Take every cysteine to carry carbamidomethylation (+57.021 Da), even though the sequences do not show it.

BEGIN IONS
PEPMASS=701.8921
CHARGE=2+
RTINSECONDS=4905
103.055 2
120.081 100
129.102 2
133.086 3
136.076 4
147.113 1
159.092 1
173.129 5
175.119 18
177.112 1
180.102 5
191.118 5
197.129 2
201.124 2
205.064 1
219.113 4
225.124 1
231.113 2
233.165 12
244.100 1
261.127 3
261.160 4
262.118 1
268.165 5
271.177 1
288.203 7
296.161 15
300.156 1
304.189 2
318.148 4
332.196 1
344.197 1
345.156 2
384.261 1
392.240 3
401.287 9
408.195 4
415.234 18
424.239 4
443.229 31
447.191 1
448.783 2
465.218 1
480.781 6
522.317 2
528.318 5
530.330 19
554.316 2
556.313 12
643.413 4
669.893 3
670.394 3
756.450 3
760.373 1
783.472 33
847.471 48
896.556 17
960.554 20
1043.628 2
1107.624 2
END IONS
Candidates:
- (-17.03)-QLAFIM(+15.99)GIELLR (0.99)
Modifications: cyclisation to pyroglutamate on the N-terminus and oxidation on M6; Precursor error: +0.5 ppm; Intensity explained: 92%; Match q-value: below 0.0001; Protein match: ATP-dependent Clp protease ATP-binding subunit ClpA (clpA, Q0K794); Organism: Cupriavidus necator; Precursor neutral mass: 1401.770 Da; Order taken from the database: Q1-L2, M6-G7
Peak assignments: 120.081 (immonium F); 847.471 (y7); 783.472 (y7-CH4SO); 443.229 (b4); 960.554 (y8); 530.330 (y4); 175.119 (y1); 415.234 (y7-H2O 2+); 896.556 (y8-CH4SO); 296.161 (b3); 556.313 (b5); 233.165 (int(FI-CO)); 401.287 (y3); 288.203 (y2); 480.781 (y8 2+); 268.165 (a3); 528.318 (a5); 191.118 (int(AF-CO)); 219.113 (int(AF)); 424.239 (y7 2+); 261.160 (int(FI)); 643.413 (y5); 318.148 (int(IM(+15.99)G)); 408.195 (int(FIM(+15.99))); 670.394 (precursor-CH4SO 2+ isotope); 669.893 (precursor-CH4SO 2+); 261.127 (int(IM(+15.99))); 392.240 (y7-CH4SO 2+); 197.129 (a2); 1043.628 (y9-CH4SO); 1107.624 (y9); 522.317 (y9-CH4SO 2+); 448.783 (y8-CH4SO 2+); 554.316 (y9 2+); 447.191 (int(M(+15.99)GIE)); 760.373 (b7); 225.124 (b2); 300.156 (int(GIE)); 271.177 (y2-NH3); 465.218 (int(FIM(+15.99)G)); 205.064 (int(M(+15.99)G)); 384.261 (y3-NH3); 332.196 (int(LAF))

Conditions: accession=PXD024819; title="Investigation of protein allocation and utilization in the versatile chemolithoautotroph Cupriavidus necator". Taxon: Cupriavidus necator H16. Sample details: strain: H16 (DSM 428); genome: GCA_000009285.2; material: whole cells; setting: chemostat steady state; medium: minimal medium, ammonium limitation (fructose carbon source); dilution rate: 0.25 per hour. enzyme=trypsin. Run on Q Exactive HF, fragmented with HCD.